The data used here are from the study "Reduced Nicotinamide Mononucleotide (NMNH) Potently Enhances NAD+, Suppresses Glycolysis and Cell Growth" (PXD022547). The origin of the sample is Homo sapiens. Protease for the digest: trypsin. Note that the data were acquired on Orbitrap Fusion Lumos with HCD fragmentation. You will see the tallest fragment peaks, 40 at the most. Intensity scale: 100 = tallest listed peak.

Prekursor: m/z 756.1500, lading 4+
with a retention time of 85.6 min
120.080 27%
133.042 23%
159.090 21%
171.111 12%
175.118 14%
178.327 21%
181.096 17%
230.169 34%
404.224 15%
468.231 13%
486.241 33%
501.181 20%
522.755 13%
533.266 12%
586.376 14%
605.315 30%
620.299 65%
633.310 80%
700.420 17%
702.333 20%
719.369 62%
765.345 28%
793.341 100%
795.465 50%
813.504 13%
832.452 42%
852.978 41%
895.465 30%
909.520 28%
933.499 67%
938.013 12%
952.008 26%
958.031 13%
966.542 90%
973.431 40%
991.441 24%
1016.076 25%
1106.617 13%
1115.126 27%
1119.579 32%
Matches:
1) RNQSFC[Carbamidomethyl]PTVNLDK[TMT6plex]LWTLVSEQTR (confidence 99%)
Modifications: carbamidomethylation on C6 and a TMT 6/10/11-plex tag on K13 | Mass error: +0.1 ppm | Bonds covered: 17 of 22 | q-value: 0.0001 | Taxon: Homo sapiens | Neutral mass: 3020.571 Da | Residues whose order the peaks leave open: R1-S4, P7-T8, Q21-T22
Annotation: 120.080 -> immonium F, 133.042 -> immonium C(cam), 159.090 -> immonium W, 175.118 -> y1, 230.169 -> tag ion, 404.224 -> y3, 468.231 -> b4-18, 486.241 -> b4, 533.266 -> y4, 586.376 -> LDK[TMT6plex] internal, 605.315 -> a5, 620.299 -> y5, 633.310 -> b5, 700.420 -> NLDK[TMT6plex] internal, 719.369 -> y6, 765.345 -> a6, 793.341 -> b6, 795.465 -> y11(2+), 832.452 -> y7, 852.978 -> y12(2+), 895.465 -> b13(2+), 909.520 -> y13(2+), 933.499 -> y8, 952.008 -> b14(2+), 958.031 -> y14-17(2+), 966.542 -> y14(2+), 973.431 -> b8-18, 991.441 -> b8, 1016.076 -> y15(2+), 1106.617 -> y17-17(2+), 1115.126 -> y17(2+), 1119.579 -> y9